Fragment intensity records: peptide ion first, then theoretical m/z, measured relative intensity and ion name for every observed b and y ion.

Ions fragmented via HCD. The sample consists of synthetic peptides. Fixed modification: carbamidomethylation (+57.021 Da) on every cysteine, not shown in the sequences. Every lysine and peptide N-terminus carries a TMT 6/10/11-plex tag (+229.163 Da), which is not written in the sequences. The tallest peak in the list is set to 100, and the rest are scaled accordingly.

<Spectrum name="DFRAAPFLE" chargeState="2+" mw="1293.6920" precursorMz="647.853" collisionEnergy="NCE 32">
<msms>
<pt x="148.0604" abundance="13" assignment="y1"/>
<pt x="261.1445" abundance="29" assignment="y2"/>
<pt x="345.1971" abundance="45" assignment="b1"/>
<pt x="360.2055" abundance="8" assignment="b4²⁺"/>
<pt x="395.7241" abundance="33" assignment="b5²⁺"/>
<pt x="408.2129" abundance="2" assignment="y3"/>
<pt x="444.2505" abundance="20" assignment="b6²⁺"/>
<pt x="492.2656" abundance="2" assignment="b2"/>
<pt x="505.2657" abundance="25" assignment="y4"/>
<pt x="517.7847" abundance="82" assignment="b7²⁺"/>
<pt x="574.3267" abundance="100" assignment="b8²⁺"/>
<pt x="576.3028" abundance="4" assignment="y5"/>
<pt x="719.4038" abundance="3" assignment="b4"/>
<pt x="790.4409" abundance="8" assignment="b5"/>
<pt x="950.5094" abundance="29" assignment="y8"/>
<pt x="1034.5621" abundance="9" assignment="b7"/>
<pt x="1147.6461" abundance="2" assignment="b8"/>
</msms>
</Spectrum>

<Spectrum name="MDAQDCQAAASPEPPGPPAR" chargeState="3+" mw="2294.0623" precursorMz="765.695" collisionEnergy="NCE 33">
<msms>
<pt x="175.1190" abundance="8" assignment="y1"/>
<pt x="297.6715" abundance="10" assignment="y6²⁺"/>
<pt x="346.1979" abundance="86" assignment="y7²⁺"/>
<pt x="361.2107" abundance="2" assignment="b1"/>
<pt x="440.2616" abundance="10" assignment="y4"/>
<pt x="459.2456" abundance="9" assignment="y9²⁺"/>
<pt x="476.2376" abundance="14" assignment="b2"/>
<pt x="497.2831" abundance="7" assignment="y5"/>
<pt x="502.7616" abundance="6" assignment="y10²⁺"/>
<pt x="547.2748" abundance="24" assignment="b3"/>
<pt x="594.3358" abundance="17" assignment="y6"/>
<pt x="675.3333" abundance="53" assignment="b4"/>
<pt x="691.3886" abundance="87" assignment="y7"/>
<pt x="790.3603" abundance="60" assignment="b5"/>
<pt x="820.4312" abundance="6" assignment="y8"/>
<pt x="917.4839" abundance="100" assignment="y9"/>
<pt x="950.3909" abundance="18" assignment="b6"/>
<pt x="1004.5160" abundance="43" assignment="y10"/>
<pt x="1075.5531" abundance="29" assignment="y11"/>
<pt x="1078.4495" abundance="11" assignment="b7"/>
<pt x="1146.5902" abundance="21" assignment="y12"/>
<pt x="1149.4866" abundance="8" assignment="b8"/>
<pt x="1217.6273" abundance="8" assignment="y13"/>
<pt x="1220.5237" abundance="8" assignment="b9"/>
<pt x="1291.5608" abundance="5" assignment="b10"/>
<pt x="1378.5929" abundance="5" assignment="b11"/>
</msms>
</Spectrum>

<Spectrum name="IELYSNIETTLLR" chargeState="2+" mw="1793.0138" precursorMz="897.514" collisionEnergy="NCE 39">
<msms>
<pt x="175.1190" abundance="71" assignment="y1"/>
<pt x="288.2030" abundance="7" assignment="y2"/>
<pt x="343.2543" abundance="67" assignment="b1"/>
<pt x="401.2871" abundance="8" assignment="y3"/>
<pt x="472.2969" abundance="100" assignment="b2"/>
<pt x="502.3347" abundance="8" assignment="y4"/>
<pt x="585.3809" abundance="53" assignment="b3"/>
<pt x="603.3824" abundance="36" assignment="y5"/>
<pt x="732.4250" abundance="8" assignment="y6"/>
<pt x="748.4443" abundance="31" assignment="b4"/>
<pt x="835.4763" abundance="16" assignment="b5"/>
<pt x="845.5091" abundance="6" assignment="y7"/>
<pt x="949.5192" abundance="42" assignment="b6"/>
<pt x="959.5520" abundance="8" assignment="y8"/>
<pt x="1046.5841" abundance="21" assignment="y9"/>
<pt x="1062.6033" abundance="13" assignment="b7"/>
<pt x="1191.6459" abundance="12" assignment="b8"/>
<pt x="1209.6473" abundance="21" assignment="y10"/>
<pt x="1292.6936" abundance="3" assignment="b9"/>
<pt x="1322.7314" abundance="17" assignment="y11"/>
<pt x="1393.7412" abundance="2" assignment="b10"/>
<pt x="1451.7740" abundance="19" assignment="y12"/>
<pt x="1619.9093" abundance="2" assignment="b12"/>
</msms>
</Spectrum>